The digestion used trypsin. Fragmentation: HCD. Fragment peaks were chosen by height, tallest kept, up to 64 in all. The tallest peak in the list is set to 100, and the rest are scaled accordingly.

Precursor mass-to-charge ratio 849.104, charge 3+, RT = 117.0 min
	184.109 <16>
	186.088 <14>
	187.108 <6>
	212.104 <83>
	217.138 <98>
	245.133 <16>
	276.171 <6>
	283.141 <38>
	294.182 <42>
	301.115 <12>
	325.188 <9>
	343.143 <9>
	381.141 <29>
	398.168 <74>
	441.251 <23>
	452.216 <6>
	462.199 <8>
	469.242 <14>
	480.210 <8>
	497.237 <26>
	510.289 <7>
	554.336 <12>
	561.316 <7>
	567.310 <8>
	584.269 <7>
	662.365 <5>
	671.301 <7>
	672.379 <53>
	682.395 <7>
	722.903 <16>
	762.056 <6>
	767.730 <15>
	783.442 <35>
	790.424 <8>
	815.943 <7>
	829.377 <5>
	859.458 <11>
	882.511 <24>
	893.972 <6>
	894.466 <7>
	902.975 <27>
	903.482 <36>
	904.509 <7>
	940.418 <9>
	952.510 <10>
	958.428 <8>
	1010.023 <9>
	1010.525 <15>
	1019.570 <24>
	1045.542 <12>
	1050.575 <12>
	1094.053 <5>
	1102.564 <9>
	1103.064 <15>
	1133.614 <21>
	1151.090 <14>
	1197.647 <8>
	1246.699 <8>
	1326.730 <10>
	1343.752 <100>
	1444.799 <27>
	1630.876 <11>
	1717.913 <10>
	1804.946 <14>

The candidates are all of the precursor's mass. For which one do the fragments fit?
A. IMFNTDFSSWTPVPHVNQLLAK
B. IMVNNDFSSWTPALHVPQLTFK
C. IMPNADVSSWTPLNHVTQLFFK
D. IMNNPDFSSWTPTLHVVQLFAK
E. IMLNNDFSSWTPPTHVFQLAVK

C; IMPNADVSSWTPLNHVTQLFFK. Matches among the b and y ions: 2 for A, 3 for B, 27 for C, 3 for D and 2 for E.

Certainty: 99%
Fragment matches: 294.182 y(2) +FK | 441.251 y(3) +F | 554.336 y(4) +L | 682.395 y(5) +Q | 783.442 y(6) +T | 882.511 y(7) +V | 1019.570 y(8) +H | 510.289 y(8)^2 | 1133.614 y(9) +N | 567.310 y(9)^2 | 1246.699 y(10) +L | 1343.752 y(11) +P | 672.379 y(11)^2 | 1444.799 y(12) +T | 722.903 y(12)^2 | 1630.876 y(13) +W | 815.943 y(13)^2 | 1717.913 y(14) +S | 859.458 y(14)^2 | 1804.946 y(15) +S | 902.975 y(15)^2 | 952.510 y(16)^2 +V | 1010.023 y(17)^2 +D | 1045.542 y(18)^2 +A | 1102.564 y(19)^2 +N | 1151.090 y(20)^2 +P | 767.730 y(20)^3 | 245.133 b(2) +IM | 276.171 y(2)-H2O | 1326.730 y(11)-NH3 | 893.972 y(15)-H2O^2 | 894.466 y(15)-NH3^2 | 1094.053 y(19)-NH3^2 | 217.138 a(2) | 184.109 internal PN-CO | 186.088 internal NA | 187.108 internal VS | 212.104 internal PN | 283.141 internal PNA | 301.115 internal NAD | 325.188 internal PLN | 343.143 internal MPN | 398.168 internal PNAD | 462.199 internal SSWT | 497.237 internal PNADV | 561.316 internal PLNHV | 584.269 internal PNADVS | 662.365 internal PLNHVT | 903.482 y(15)^2 13C | 1010.525 y(17)^2 13C | 1103.064 y(19)^2 13C